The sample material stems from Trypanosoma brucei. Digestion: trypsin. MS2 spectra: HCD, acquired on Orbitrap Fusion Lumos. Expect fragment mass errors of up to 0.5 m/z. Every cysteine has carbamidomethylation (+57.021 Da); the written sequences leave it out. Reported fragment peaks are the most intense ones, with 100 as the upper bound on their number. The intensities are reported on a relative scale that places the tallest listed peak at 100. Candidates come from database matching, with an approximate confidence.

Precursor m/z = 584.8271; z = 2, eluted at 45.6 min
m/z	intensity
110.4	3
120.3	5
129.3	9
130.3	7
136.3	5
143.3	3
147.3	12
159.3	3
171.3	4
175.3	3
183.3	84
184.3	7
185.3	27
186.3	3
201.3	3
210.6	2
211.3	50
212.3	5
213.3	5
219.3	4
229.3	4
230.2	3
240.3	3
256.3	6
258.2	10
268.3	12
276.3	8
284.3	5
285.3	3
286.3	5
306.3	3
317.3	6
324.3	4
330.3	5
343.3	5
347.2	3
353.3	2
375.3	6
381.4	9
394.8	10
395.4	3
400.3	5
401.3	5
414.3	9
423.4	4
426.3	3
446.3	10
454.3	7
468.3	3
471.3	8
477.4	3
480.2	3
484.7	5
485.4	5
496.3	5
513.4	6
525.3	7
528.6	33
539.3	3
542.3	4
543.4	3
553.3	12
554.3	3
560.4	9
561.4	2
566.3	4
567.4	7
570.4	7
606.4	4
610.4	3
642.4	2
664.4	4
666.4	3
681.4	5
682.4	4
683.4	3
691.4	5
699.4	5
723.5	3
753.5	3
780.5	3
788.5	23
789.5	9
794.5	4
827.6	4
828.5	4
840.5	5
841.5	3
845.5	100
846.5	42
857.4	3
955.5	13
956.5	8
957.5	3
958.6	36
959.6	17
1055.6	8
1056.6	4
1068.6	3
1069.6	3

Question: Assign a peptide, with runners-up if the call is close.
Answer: LPIGPMNAVEK
Confidence: very strong, 99%

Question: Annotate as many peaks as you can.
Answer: 129.3 y1-H2O; 147.3 y1; 183.3 a2; 211.3 b2; 258.2 y2-H2O; 276.3 y2; 306.3 b3-H2O; 324.3 b3; 353.3 a4; 375.3 y3; 381.4 b4; 394.8 y7^2; 414.3 y8-H2O^2; 446.3 y4; 528.6 y10^2; 560.4 y5; 561.4 y5+i; 691.4 y6; 723.5 b7; 788.5 y7; 789.5 y7+i; 794.5 b8; 827.6 y8-H2O; 828.5 y8-NH3; 845.5 y8; 846.5 y8+i; 958.6 y9; 959.6 y9+i; 1055.6 y10; 1056.6 y10+i

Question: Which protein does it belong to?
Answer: malate dehydrogenase (Tb10.61.0980, Q387X2), residues 288 to 298.

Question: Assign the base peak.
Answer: Ion y8 is the peak at m/z 845.5: the last 8 residues (GPMNAVEK), charge 1+.